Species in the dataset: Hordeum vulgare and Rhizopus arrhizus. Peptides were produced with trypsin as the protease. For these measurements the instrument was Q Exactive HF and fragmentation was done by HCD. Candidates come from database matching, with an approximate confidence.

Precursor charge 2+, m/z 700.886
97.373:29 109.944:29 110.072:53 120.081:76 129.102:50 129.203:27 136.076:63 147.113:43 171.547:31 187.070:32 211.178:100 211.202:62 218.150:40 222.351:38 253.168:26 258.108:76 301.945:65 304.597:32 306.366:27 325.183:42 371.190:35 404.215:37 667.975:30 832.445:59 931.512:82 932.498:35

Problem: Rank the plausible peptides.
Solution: EGALVVVTDIDAAK
Certainty: 0.98
Other contenders: none found

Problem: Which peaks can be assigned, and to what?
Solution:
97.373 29 unknown
109.944 29 unknown
110.072 53 unknown
120.081 76 unknown
129.102 50 y1-H2O
129.203 27 unknown
136.076 63 unknown
147.113 43 y1
171.547 31 unknown
187.070 32 b2
211.178 100 unknown
211.202 62 unknown
218.150 40 y2
222.351 38 unknown
253.168 26 unknown
258.108 76 b3
301.945 65 unknown
304.597 32 unknown
306.366 27 unknown
325.183 42 unknown
371.190 35 b4
404.215 37 y4
667.975 30 unknown
832.445 59 y8
931.512 82 y9
932.498 35 unknown

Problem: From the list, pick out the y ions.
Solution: y1, y2, y4, y8 and y9.